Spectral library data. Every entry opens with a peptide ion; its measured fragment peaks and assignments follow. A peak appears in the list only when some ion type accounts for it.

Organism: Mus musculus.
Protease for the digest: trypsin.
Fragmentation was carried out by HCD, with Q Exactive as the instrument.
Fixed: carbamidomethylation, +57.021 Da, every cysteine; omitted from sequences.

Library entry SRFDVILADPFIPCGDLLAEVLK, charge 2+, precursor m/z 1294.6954
m/z=1017.538, I=100 "b9"; m/z=1571.855, I=52 "y14"; m/z=1374.746, I=48 "b12"; m/z=1214.647, I=33 "y11";
m/z=902.514, I=9 "b8"; m/z=506.237, I=9 "b4"; m/z=1346.744, I=8 "a12"; m/z=831.477, I=7 "b7";
m/z=785.515, I=6 "y7"; m/z=359.265, I=6 "y3"; m/z=260.197, I=6 "y2"; m/z=430.140, I=5 "internal PCGD";
m/z=1803.891, I=5 "b16"; m/z=718.389, I=5 "b6"; m/z=2230.162, I=5 "b20"; m/z=488.309, I=4 "y4";
m/z=1261.666, I=4 "b11"; m/z=656.312, I=4 "internal PCGDLL"; m/z=605.308, I=4 "b5"; m/z=1115.576, I=4 "b20++";
m/z=1686.885, I=3 "y15"; m/z=543.227, I=3 "internal PCGDL"; m/z=1015.527, I=3 "b18++"; m/z=672.430, I=3 "y6";
m/z=559.348, I=3 "y5"; m/z=1757.911, I=3 "y16"; m/z=1285.687, I=3 "p-H2O++"; m/z=2101.098, I=2 "b19";
m/z=1165.092, I=2 "b21++"; m/z=2329.223, I=2 "b21"; m/z=2083.182, I=2 "y19"; m/z=1327.745, I=2 "y12";
m/z=1196.649, I=2 "y11-H2O"; m/z=1916.968, I=2 "b17"; m/z=2030.058, I=1 "b18"; m/z=1051.049, I=1 "b19++";
m/z=958.980, I=1 "b17++"; m/z=245.129, I=1 "internal PF"
Reliability: 0.99

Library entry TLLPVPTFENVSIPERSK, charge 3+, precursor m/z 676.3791
m/z=752.395, I=100 "y13++"; m/z=187.145, I=96 "a2"; m/z=215.140, I=84 "b2"; m/z=616.344, I=49 "y5";
m/z=850.455, I=40 "y15++"; m/z=816.458, I=22 "y7"; m/z=1503.785, I=21 "y13"; m/z=197.129, I=19 "b2-H2O";
m/z=906.996, I=14 "y16++"; m/z=743.889, I=12 "y13-NH3++"; m/z=147.113, I=11 "y1"; m/z=328.225, I=9 "b3";
m/z=802.434, I=9 "y14++ iso1"; m/z=211.145, I=9 "internal LP"; m/z=801.930, I=8 "y14++"; m/z=183.150, I=8 "internal LP-CO";
m/z=743.388, I=7 "y13-H2O++"; m/z=1029.573, I=7 "y9"; m/z=310.214, I=7 "b3-H2O"; m/z=729.430, I=7 "y6";
m/z=308.675, I=5 "y5++"
Reliability: 0.99

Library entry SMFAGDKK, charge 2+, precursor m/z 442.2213
m/z=191.085, I=100 "a2"; m/z=129.103, I=60 "y1-H2O"; m/z=219.080, I=39 "b2"; m/z=84.082, I=38 "immonium K-NH3";
m/z=147.113, I=37 "y1"; m/z=120.081, I=36 "immonium F"; m/z=665.362, I=32 "y6"; m/z=275.208, I=29 "y2";
m/z=518.295, I=28 "y5"; m/z=447.260, I=17 "y4"; m/z=130.087, I=16 "y1-NH3"; m/z=333.186, I=16 "y6++";
m/z=366.150, I=11 "b3"; m/z=391.162, I=10 "internal FAGD"; m/z=219.113, I=7 "internal FA"; m/z=398.705, I=4 "y7++";
m/z=257.196, I=3 "y2-H2O"; m/z=244.132, I=2 "internal DK"; m/z=191.117, I=2 "internal FA-CO"; m/z=101.108, I=2 "immonium K"
Reliability: 0.99

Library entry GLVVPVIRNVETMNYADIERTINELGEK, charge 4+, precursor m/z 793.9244
m/z=935.486, I=100 "y24+++"; m/z=270.182, I=35 "b3"; m/z=968.511, I=20 "y25+++"; m/z=1001.534, I=13 "y26+++";
m/z=369.251, I=5 "b4"; m/z=882.942, I=4 "y15++"; m/z=651.358, I=4 "y11++"; m/z=446.261, I=4 "y4";
m/z=341.255, I=4 "a4"; m/z=744.386, I=4 "y13++"; m/z=333.178, I=4 "y3"; m/z=998.989, I=4 "y17++";
m/z=825.917, I=2 "y14++"; m/z=903.124, I=2 "y23+++"; m/z=1063.509, I=2 "y18++"; m/z=530.293, I=2 "y9++";
m/z=948.460, I=2 "y16++"; m/z=708.875, I=1 "y12++"; m/z=258.146, I=1 "y2-H2O"; m/z=832.417, I=1 "y21+++";
m/z=870.108, I=1 "y22+++"; m/z=276.156, I=1 "y2"; m/z=689.350, I=1 "y6"
Reliability: 0.99

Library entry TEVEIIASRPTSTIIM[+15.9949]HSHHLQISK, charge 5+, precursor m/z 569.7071
m/z=720.718, I=100 "y19+++"; m/z=231.098, I=92 "b2"; m/z=203.103, I=87 "a2"; m/z=758.413, I=78 "y20+++";
m/z=229.119, I=63 "internal EV"; m/z=796.107, I=53 "y21+++"; m/z=201.124, I=49 "internal IS"; m/z=697.038, I=27 "y18+++";
m/z=839.121, I=22 "y22+++"; m/z=215.140, I=19 "internal TI"; m/z=199.181, I=18 "internal II-CO"; m/z=234.145, I=17 "y2";
m/z=673.858, I=16 "y11++"; m/z=617.312, I=15 "y10++"; m/z=342.203, I=15 "internal VEI"; m/z=459.210, I=12 "b4";
m/z=949.525, I=9 "y8"; m/z=330.166, I=9 "b3"; m/z=197.129, I=8 "internal TI-H2O"; m/z=347.229, I=8 "y3";
m/z=227.175, I=8 "internal II"; m/z=243.134, I=7 "internal EI"; m/z=543.794, I=7 "y9++"; m/z=641.855, I=7 "y11-CH4SO++";
m/z=251.151, I=7 "internal HL"; m/z=862.487, I=7 "y7"; m/z=585.313, I=7 "y10-CH4SO++"; m/z=588.373, I=7 "y5"
Reliability: 0.99